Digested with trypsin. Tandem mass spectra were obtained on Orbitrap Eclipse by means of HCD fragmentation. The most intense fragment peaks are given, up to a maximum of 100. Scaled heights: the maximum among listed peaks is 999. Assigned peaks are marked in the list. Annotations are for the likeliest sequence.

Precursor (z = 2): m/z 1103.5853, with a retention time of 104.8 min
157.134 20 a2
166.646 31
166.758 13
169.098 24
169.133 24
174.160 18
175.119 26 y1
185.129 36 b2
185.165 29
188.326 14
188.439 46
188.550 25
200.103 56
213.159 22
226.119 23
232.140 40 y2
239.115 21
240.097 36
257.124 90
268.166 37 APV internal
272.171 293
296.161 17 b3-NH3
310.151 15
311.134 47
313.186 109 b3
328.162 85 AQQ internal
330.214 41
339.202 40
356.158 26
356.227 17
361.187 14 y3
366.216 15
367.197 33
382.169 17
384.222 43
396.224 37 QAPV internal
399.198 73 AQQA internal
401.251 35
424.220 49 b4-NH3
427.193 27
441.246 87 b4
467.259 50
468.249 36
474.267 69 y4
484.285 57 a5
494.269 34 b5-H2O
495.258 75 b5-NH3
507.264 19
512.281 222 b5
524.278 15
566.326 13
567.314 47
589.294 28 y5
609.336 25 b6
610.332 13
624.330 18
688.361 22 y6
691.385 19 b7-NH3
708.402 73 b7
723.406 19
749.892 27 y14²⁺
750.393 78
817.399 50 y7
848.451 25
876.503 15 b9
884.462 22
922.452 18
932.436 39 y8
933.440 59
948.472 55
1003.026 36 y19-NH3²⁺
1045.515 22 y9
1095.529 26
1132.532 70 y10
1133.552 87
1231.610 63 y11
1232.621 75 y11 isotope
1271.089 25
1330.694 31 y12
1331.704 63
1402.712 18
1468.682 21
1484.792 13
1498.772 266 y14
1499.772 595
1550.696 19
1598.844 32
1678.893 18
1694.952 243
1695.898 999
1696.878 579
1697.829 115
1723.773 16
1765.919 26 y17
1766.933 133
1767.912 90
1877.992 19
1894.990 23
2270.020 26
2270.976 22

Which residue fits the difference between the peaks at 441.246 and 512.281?
Peak-to-peak difference 71.035; matches alanine (A), residue mass 71.037.

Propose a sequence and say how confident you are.
LAQQAPVPAVVSIDEVDLEGR (secure)

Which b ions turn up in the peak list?
b2, b3, b4, b5, b6, b7 and b9.